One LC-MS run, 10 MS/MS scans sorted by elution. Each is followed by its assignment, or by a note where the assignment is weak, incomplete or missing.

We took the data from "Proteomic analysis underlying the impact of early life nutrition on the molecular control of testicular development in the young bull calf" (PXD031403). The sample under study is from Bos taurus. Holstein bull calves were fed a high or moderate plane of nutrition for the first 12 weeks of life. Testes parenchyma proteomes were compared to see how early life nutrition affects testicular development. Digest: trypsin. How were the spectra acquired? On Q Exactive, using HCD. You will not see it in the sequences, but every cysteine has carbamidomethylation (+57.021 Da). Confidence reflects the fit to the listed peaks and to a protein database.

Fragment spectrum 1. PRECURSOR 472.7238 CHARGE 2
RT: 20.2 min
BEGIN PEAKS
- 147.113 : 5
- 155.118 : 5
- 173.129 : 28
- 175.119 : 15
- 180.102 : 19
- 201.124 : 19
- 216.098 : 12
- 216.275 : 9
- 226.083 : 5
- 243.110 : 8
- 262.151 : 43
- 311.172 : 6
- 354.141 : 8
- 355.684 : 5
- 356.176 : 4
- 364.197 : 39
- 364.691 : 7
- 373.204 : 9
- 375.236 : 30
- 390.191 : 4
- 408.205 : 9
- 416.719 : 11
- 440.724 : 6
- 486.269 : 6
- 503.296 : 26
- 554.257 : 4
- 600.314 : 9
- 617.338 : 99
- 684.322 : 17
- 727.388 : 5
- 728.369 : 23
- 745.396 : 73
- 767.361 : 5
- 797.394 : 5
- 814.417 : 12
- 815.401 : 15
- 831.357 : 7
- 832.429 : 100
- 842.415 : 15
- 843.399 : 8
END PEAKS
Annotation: [(147.113, "y1 +K"), (684.322, "y6"), (831.357, "y7 +M[Oxidation]"), (767.361, "y7-CH4SO"), (440.724, "prec-CH4SO++")]
Possible identities:
* LM[Oxidation]DASTYK, 0.80
Apparently also in the isolation window: LSQNQISR (2+, m/z 473.26): y1 175.119, b2 201.124, y2 262.151, y3 375.236, y4 503.296, y5 617.338, y6 745.396, y7 832.429

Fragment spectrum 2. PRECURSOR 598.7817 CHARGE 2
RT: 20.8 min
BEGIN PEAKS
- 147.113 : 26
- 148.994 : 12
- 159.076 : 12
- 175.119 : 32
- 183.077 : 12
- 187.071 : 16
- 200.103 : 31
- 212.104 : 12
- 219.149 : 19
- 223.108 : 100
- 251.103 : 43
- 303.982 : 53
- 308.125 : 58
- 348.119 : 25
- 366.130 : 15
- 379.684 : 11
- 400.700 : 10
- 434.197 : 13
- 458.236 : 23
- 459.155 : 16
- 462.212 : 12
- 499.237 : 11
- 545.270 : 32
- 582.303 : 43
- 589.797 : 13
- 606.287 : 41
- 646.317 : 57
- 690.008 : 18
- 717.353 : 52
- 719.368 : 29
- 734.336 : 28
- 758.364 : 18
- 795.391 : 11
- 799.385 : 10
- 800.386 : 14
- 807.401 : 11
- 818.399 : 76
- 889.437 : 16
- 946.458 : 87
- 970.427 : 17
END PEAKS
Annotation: [(175.119, "y1 +R"), (458.236, "y4 +PGE"), (545.270, "y5 +S"), (646.317, "y6 +T"), (717.353, "y7 +A"), (818.399, "y8 +T"), (889.437, "y9 +A"), (946.458, "y10 +G"), (251.103, "b2 +SY"), (308.125, "b3 +G"), (800.386, "y8-H2O"), (400.700, "y8-H2O++"), (223.108, "a2"), (159.076, "int(GE-CO)"), (187.071, "int(GE)")]
Possible identities:
* SYGATATSPGER, 0.99
Precursor mass error: +1.6 ppm; Bonds covered: 8 of 11

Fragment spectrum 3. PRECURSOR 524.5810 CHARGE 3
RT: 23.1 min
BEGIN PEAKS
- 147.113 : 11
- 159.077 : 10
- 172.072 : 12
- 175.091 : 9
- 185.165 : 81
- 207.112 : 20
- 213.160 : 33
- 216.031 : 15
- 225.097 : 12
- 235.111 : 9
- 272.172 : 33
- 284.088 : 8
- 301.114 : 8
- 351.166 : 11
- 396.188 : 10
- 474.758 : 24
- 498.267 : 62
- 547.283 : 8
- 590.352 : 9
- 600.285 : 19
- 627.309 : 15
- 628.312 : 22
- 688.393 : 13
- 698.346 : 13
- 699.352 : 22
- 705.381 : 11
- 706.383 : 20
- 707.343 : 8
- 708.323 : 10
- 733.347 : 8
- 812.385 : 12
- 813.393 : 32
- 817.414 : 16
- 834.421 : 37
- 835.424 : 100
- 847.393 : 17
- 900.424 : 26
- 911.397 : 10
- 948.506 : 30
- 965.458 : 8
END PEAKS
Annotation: [(147.113, "y1 +K"), (708.323, "y8"), (965.458, "y11 +ASV"), (600.285, "y13++ +PH"), (707.343, "y15++ +DV"), (159.077, "b2 +SA")]
Possible identities:
* SADVPHASVAGDSSSGK, 0.90
Precursor mass error: -0.7 ppm; Bonds covered: 5 of 16

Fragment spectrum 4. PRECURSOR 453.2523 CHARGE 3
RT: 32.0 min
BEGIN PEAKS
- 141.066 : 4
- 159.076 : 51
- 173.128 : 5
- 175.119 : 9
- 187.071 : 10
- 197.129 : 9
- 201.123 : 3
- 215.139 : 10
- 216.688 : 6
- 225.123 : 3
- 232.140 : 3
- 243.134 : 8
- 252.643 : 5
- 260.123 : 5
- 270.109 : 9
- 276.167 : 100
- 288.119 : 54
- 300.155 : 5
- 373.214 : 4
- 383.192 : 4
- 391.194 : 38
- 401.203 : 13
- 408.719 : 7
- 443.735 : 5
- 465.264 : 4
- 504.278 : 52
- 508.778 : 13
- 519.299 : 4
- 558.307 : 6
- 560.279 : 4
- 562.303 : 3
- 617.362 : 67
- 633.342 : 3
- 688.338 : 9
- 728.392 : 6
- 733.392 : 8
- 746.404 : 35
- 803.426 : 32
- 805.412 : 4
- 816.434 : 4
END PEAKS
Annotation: [(175.119, "y1 +R"), (560.279, "y4 +EQQ"), (688.338, "y5 +Q"), (816.434, "y6 +K"), (408.719, "y6++"), (465.264, "y7++ +L"), (508.778, "y8++ +S"), (558.307, "y9++ +V"), (243.134, "b2 +EL"), (225.123, "b2-H2O"), (215.139, "a2")]
Possible identities:
* ELVSLKQEQQR, 0.90
Precursor mass error: -0.8 ppm; Bonds covered: 7 of 10

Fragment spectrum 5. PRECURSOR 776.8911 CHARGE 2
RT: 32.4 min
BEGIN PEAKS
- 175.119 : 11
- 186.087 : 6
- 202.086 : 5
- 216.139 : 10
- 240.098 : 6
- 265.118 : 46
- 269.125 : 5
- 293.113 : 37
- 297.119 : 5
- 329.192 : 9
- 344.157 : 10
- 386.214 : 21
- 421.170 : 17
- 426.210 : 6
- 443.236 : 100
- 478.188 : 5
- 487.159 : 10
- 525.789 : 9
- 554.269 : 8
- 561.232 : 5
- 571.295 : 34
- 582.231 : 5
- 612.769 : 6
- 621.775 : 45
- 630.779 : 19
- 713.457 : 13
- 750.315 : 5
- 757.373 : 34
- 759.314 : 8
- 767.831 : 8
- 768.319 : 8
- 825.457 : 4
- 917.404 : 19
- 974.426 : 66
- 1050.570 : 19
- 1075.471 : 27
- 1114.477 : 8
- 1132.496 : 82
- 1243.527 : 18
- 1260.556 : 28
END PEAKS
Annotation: [(175.119, "y1 +R"), (329.192, "y3 +PG"), (825.457, "y9"), (1050.570, "y11 +PQ"), (525.789, "y11++"), (240.098, "b3-H2O"), (297.119, "b4-H2O"), (768.319, "b9-NH3")]
Possible identities:
* EAGGSTPQGTAGPLPGR, 0.90
Precursor mass error: +2.3 ppm; Bonds covered: 4 of 16
Apparently also in the isolation window: YEQGTGCWQGPNR (2+, m/z 776.83): b2 293.113, y3 386.214, b3 421.170, y4 443.236, y5 571.295, y6 757.373, y7 917.404, y8 974.426, y9 1075.471, y10 1132.496, y11 1260.556

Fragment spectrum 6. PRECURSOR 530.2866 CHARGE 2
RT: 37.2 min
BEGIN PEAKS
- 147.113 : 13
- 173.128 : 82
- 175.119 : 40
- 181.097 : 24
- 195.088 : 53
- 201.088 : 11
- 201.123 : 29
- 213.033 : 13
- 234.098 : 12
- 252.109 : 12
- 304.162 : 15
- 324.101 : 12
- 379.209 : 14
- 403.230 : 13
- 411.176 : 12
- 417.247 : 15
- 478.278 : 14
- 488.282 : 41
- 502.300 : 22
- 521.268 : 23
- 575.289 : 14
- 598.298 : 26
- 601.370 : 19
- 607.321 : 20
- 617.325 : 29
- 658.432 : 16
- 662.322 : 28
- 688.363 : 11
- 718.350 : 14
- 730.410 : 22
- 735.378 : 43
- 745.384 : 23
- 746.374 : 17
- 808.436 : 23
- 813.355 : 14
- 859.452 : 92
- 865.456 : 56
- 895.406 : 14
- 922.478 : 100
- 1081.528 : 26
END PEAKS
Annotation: [(175.119, "y1 +R"), (304.162, "y2 +E"), (403.230, "y3 +V"), (502.300, "y4 +V"), (601.370, "y5 +V"), (730.410, "y6 +E"), (859.452, "y7 +E"), (201.123, "b2 +TV"), (173.128, "a2")]
Possible identities:
* TVEEVVVER, 0.99
Precursor mass error: -2.0 ppm; Bonds covered: 7 of 8
Apparently also in the isolation window: YCQEVFGR (2+, m/z 529.74): b2 324.101, y3 379.209, y4 478.278, y5 607.321, y6 735.378, y7 895.406

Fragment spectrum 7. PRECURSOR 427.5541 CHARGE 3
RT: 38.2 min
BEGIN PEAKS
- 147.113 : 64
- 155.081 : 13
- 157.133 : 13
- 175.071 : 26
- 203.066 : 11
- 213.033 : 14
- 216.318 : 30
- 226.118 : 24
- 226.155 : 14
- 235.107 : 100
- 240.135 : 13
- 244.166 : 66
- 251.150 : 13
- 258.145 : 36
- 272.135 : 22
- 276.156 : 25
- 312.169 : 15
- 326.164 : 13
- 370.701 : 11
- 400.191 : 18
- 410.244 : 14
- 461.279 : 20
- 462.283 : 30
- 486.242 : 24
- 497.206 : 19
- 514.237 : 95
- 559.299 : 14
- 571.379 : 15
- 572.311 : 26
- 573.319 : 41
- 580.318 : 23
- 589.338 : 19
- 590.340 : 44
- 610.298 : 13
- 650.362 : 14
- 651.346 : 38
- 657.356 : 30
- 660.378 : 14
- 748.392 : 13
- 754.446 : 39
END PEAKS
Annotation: [(147.113, "y1 +K"), (276.156, "y2 +E"), (660.378, "y5 +DIR"), (559.299, "y9++"), (258.145, "y2-H2O")]
Possible identities:
* YSLEQDIREK, 0.90
Precursor mass error: -0.3 ppm; Bonds covered: 4 of 9

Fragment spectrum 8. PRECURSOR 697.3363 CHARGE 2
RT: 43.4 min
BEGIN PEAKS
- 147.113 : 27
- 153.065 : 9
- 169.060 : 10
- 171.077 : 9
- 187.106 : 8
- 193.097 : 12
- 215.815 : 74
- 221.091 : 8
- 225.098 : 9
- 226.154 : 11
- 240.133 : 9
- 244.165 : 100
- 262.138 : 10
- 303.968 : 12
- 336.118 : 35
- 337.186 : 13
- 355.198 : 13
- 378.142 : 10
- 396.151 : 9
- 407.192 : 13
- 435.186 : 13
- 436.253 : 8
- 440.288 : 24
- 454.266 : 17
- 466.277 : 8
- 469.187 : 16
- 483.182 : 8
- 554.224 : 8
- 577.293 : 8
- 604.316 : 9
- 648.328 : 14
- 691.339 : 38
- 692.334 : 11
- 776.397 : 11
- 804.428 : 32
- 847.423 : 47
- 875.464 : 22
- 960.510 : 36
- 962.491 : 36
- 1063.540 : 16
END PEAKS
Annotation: [(147.113, "y1 +K"), (244.165, "y2 +P"), (604.316, "y5 +CSL"), (691.339, "y6 +S"), (804.428, "y7 +L"), (875.464, "y8 +A"), (962.491, "y9 +S"), (1063.540, "y10 +T"), (226.154, "y2-H2O"), (169.060, "b2-H2O")]
Possible identities:
* EGGSTSALSCSLPK, 0.99
Precursor mass error: +1.8 ppm; Bonds covered: 8 of 13
Apparently also in the isolation window: GYDVIAQAQSGTGK (2+, m/z 697.85): b2 221.091, b3 336.118, b4 435.186, y6 577.293, y7 648.328, y9 847.423, y10 960.510

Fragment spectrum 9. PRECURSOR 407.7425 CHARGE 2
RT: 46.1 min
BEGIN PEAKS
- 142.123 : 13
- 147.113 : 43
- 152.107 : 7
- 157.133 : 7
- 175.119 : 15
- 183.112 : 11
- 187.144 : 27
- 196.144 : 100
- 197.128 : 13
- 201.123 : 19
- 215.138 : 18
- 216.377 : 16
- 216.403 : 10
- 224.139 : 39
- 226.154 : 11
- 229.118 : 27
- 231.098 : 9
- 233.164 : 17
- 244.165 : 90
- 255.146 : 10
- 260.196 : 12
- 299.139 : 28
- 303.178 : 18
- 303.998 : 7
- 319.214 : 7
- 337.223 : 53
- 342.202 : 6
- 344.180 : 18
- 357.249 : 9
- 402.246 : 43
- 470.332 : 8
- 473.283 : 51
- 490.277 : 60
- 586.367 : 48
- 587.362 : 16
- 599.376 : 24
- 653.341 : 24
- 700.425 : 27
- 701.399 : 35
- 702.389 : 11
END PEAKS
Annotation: [(175.119, "y1 +R"), (303.178, "y3 +AG"), (402.246, "y4 +V"), (473.283, "y5 +A"), (586.367, "y6 +L"), (701.399, "y7 +D"), (229.118, "b2 +LD"), (342.202, "b3 +L"), (201.123, "a2")]
Possible identities:
* LDLAVAGR, 0.99
Precursor mass error: -0.5 ppm; Bonds covered: 6 of 7
Apparently also in the isolation window: LTEIIPK (2+, m/z 407.26): y1 147.113, b2 215.138, y2 244.165, b3 344.180, y3 357.249, y4 470.332, y5 599.376, y6 700.425

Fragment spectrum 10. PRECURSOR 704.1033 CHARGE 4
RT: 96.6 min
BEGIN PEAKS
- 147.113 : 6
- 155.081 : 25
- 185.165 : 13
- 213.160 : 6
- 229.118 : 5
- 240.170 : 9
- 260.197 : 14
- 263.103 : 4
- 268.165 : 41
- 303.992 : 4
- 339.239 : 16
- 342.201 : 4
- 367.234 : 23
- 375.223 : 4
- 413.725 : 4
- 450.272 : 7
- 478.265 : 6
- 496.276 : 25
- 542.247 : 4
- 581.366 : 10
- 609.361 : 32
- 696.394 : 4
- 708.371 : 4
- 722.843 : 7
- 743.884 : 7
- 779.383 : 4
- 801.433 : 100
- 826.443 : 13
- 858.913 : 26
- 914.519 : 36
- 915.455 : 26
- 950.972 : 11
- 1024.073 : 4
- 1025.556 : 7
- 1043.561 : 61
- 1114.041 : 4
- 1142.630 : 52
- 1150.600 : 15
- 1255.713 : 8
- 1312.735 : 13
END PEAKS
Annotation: [(147.113, "y1 +K"), (826.443, "y9"), (413.725, "y9++"), (722.843, "b13++"), (779.383, "b14++ +L")]
Possible identities:
* EHGSHPQQTTLLDLMDALPSAGPAAQK, 0.60